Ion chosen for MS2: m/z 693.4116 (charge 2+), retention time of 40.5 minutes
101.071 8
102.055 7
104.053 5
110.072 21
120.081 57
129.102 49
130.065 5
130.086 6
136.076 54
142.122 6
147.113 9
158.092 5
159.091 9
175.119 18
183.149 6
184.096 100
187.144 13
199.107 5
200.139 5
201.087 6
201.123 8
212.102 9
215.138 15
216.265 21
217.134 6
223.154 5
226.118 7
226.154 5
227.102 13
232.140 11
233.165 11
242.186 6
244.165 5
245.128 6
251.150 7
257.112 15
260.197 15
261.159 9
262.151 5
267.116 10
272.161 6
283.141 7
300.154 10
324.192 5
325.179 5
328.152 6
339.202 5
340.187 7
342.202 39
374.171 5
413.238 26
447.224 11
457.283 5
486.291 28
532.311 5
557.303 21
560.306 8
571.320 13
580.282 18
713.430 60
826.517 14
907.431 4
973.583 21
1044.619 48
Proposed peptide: LK[+100.0160]AFIPQLLSR (99%)
Molecular formula: C65H108N16O17; Calculated monoisotopic mass: 1384.8078 Da; Share of listed intensity explained: 35%; Bond coverage: 6 of 10; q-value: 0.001; Protein match: Insulin-degrading enzyme (Ide, Q9JHR7); Residues: 712-722; Neutral mass: 1384.809 Da
Identified fragments: {"101.071": "imm. Q", "120.081": "imm. F", "158.092": "y1-17", "175.119": "y1", "262.151": "y2", "324.192": "b2-18", "325.179": "b2-17", "339.202": "int IPQ", "342.202": "b2", "413.238": "b3", "447.224": "int K[+100.0160]AF", "532.311": "a4", "560.306": "b4", "713.430": "y6", "826.517": "y7", "973.583": "y8", "1044.619": "y9"}

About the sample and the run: Taxonomy: Mus musculus. Sample conditions: strain: C57BL/6; material: brain tissue; treatment: sham (saline injection); time: 3 days after surgery; extract: succinyllysine-enriched peptides. Digestion: trypsin. MS/MS on Q Exactive HF, fragmentation by HCD.